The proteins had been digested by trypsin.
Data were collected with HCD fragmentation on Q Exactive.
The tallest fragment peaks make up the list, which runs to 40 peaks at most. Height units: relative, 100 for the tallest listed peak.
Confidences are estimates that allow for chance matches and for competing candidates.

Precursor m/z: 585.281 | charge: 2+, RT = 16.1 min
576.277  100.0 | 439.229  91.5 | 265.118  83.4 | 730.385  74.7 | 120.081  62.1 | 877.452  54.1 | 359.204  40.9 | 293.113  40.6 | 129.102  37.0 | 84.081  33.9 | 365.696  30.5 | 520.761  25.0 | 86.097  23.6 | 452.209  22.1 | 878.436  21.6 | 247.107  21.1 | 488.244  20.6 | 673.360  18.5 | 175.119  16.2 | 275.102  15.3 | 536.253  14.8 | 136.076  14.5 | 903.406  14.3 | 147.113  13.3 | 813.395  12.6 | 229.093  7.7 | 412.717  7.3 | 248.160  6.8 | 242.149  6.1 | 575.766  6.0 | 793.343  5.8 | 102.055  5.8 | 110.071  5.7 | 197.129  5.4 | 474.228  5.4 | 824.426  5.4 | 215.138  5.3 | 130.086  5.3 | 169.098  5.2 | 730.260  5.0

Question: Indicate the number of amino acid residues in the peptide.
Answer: 10 residues in total.

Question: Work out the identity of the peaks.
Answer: 175.119 is y1; 359.204 is y3; 488.244 is y4; 673.360 is y6; 730.385 is y7; 365.696 is y7²⁺; 877.452 is y8; 439.229 is y8²⁺; 520.761 is y9²⁺; 293.113 is b2; 275.102 is b2-H2O; 793.343 is b7-H2O; 102.055 is a1; 265.118 is a2; 576.277 is parent-H2O²⁺; 84.081 is imm K-NH3; 120.081 is imm F; 136.076 is imm Y

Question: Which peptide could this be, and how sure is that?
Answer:
1. EYFGGKEPSR [99%]

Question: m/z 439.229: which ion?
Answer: At m/z 439.229: y8²⁺, corresponding to the last 8 residues (FGGKEPSR), charge 2+.